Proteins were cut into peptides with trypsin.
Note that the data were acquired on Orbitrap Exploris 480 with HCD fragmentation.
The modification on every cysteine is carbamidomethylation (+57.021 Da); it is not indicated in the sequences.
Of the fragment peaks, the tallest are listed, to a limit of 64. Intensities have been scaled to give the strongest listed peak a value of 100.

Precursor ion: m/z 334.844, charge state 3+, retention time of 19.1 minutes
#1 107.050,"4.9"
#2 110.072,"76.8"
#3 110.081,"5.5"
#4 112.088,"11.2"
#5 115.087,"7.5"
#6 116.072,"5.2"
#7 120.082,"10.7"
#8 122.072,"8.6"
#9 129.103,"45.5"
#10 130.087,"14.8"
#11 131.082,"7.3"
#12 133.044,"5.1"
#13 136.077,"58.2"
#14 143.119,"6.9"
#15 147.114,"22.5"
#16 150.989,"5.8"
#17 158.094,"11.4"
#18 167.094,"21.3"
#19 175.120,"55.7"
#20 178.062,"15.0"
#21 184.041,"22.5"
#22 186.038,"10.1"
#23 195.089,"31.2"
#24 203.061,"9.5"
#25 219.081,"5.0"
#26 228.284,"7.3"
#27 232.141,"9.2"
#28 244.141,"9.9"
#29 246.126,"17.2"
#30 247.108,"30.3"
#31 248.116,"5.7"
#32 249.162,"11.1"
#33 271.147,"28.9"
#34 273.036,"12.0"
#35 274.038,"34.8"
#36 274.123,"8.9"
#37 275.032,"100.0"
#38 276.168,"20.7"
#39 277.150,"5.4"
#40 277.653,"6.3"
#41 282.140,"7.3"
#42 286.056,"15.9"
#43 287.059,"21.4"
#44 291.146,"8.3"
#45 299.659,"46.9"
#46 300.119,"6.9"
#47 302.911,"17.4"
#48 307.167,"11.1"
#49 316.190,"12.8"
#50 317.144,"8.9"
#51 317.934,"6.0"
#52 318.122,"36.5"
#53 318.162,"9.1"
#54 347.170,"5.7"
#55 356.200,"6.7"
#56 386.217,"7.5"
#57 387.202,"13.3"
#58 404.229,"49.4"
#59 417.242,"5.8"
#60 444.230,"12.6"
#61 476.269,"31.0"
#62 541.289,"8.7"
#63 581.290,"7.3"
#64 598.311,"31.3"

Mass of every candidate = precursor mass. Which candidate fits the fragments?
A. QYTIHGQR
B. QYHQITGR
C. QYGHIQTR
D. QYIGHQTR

D, sequence QYIGHQTR. Matched b and y ions: 2 for A, 3 for B, 4 for C and 8 for D.

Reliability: confident
Explained peaks: y1 = 175.120 | y2 = 276.168 | y3 = 404.229 | y4 = 541.289 | y4^2+ = 271.147 | y5 = 598.311 | y5^2+ = 299.659 | y6^2+ = 356.200 | y1-NH3 = 158.094 | y3-H2O = 386.217 | b2-H2O = 274.123 | b3-H2O = 387.202 | b4-H2O = 444.230 | b5-H2O = 581.290 | b5-H2O^2+ = 291.146 | immonium H = 110.072 | immonium R-NH3 = 112.088 | immonium Y = 136.077